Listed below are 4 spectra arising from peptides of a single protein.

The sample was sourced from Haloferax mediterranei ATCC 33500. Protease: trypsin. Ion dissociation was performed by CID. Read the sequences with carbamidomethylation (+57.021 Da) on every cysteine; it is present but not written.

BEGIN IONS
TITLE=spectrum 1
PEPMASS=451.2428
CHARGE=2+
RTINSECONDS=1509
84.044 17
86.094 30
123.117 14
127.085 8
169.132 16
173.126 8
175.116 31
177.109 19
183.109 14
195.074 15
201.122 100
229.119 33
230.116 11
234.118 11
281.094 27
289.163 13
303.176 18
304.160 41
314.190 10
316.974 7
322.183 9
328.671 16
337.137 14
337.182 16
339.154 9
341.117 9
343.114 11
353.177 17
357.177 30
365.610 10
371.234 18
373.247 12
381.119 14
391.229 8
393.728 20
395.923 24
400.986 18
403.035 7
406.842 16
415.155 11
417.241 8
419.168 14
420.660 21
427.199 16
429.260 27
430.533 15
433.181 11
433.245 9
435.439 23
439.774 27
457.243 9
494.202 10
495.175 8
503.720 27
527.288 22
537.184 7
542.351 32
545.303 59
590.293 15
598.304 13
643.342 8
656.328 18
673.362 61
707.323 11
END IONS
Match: DIQQIER [99%]
Labelled peaks:
y1 +R: 175.116
y2 +E: 304.160
y3 +I: 417.241
y4 +Q: 545.303
y5 +Q: 673.362
y5^2+: 337.182
y6^2+ +I: 393.728
b2 +DI: 229.119
b3 +Q: 357.177
y4-H2O: 527.288
y5-NH3: 656.328
y5-NH3^2+: 328.671
a2: 201.122
imm E-H2O: 84.044
imm L/I: 86.094

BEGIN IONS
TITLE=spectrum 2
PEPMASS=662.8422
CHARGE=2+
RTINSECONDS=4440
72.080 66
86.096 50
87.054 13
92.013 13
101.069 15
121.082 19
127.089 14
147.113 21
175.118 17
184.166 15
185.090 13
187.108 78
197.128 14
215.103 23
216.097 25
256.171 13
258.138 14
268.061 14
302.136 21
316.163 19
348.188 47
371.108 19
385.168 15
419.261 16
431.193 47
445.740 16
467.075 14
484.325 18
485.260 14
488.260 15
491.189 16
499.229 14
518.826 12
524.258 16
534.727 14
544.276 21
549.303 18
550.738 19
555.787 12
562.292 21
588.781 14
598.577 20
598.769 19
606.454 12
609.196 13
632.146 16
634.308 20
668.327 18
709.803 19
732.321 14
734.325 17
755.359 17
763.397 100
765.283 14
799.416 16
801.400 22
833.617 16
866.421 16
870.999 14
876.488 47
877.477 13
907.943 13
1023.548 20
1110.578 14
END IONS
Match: DVSFIVDSVTSR [99%]
Labelled peaks:
y1 +R: 175.118
y5: 549.303
y7 +VD: 763.397
y8 +I: 876.488
y9 +F: 1023.548
y10 +S: 1110.578
y10^2+: 555.787
b2 +DV: 215.103
b3 +S: 302.136
b5 +FI: 562.292
b4-H2O: 431.193
b5-H2O: 544.276
a2: 187.108
imm V: 72.080
imm L/I: 86.096

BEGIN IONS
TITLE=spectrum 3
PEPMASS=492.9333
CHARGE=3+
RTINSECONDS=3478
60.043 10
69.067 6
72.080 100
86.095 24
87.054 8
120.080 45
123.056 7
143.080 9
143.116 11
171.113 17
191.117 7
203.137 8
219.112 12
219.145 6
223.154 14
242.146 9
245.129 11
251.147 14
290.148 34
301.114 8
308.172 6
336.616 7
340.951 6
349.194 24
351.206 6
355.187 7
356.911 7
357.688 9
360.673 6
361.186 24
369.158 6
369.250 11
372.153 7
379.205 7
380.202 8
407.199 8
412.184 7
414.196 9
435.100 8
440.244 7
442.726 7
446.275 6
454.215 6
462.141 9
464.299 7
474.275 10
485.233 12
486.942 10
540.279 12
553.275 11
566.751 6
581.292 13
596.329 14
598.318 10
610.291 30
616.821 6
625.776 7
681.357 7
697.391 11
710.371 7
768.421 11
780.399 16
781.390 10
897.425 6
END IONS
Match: LANDALVAVGSQYR [99%]
Labelled peaks:
y4: 553.275
y5 +G: 610.291
y6^2+ +V: 355.187
y7 +A: 780.399
y8^2+ +V: 440.244
b4: 414.196
b5 +A: 485.233
b6 +L: 598.318
b7 +V: 697.391
b8 +A: 768.421
b6-NH3: 581.292
internal AND: 301.114
internal ANDA: 372.153
imm S: 60.043
imm V: 72.080
imm L/I: 86.095
imm N: 87.054

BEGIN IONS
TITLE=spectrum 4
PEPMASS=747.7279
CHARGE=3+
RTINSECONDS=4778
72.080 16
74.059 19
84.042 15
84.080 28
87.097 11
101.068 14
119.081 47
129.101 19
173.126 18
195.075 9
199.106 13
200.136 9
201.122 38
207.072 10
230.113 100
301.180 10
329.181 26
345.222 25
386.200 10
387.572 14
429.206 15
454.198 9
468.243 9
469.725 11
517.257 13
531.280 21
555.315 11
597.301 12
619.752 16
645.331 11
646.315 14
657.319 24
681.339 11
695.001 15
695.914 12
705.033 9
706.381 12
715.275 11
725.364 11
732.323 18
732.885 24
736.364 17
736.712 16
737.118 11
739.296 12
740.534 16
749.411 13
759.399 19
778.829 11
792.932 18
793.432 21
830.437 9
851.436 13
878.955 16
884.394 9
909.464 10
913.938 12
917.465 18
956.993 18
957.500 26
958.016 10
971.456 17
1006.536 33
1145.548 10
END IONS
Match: TQVGVGDPTKLDLSALDADGIR [99%]
Labelled peaks:
y3 +GIR: 345.222
y5 +AD: 531.280
y6 +D: 646.315
y7 +L: 759.399
y8 +A: 830.437
y9 +S: 917.465
y15^2+: 792.932
y17^2+ +GD: 878.955
y19^2+ +GV: 956.993
y20^2+ +V: 1006.536
b2 +TQ: 230.113
b3 +V: 329.181
b4 +G: 386.200
b7 +VGD: 657.319
b14^2+: 706.381
b5-NH3: 468.243
b8-H2O: 736.364
b15-H2O^2+: 732.885
a1: 74.059
internal LS-CO: 173.126
internal PT: 199.106
internal LS: 201.122
internal PTKLD: 555.315
imm V: 72.080
imm K-NH3: 84.080
y15^2+ isotope: 793.432
y19^2+ isotope: 957.500

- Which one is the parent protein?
  Preprotein translocase subunit TatC (tatC2, I3R115).

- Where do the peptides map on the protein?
  LANDALVAVGSQYR (302-315), DIQQIER (348-354), TQVGVGDPTKLDLSALDADGIR (355-376), DVSFIVDSVTSR (465-476).

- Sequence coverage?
  55 of its 717 residues (8%).